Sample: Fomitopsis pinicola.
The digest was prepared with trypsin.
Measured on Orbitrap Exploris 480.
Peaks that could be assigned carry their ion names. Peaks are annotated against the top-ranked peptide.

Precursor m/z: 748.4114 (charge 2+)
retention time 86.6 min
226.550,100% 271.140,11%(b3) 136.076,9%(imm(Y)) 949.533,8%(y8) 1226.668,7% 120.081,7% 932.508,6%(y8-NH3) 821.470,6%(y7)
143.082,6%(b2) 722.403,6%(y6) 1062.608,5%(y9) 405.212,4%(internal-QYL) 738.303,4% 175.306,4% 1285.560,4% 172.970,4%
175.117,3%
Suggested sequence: AAQYLQVYLDALK
Posterior probability: 99%
Chemical formula: C70H110N16O20
Theoretical neutral mass: 1494.8082 Da
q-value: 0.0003
From protein: Actin cytoskeleton organization protein (FOMPIDRAFT_1031393, S8E167)
Protein positions: 402-414
Residues the ladder does not order: Y8-K13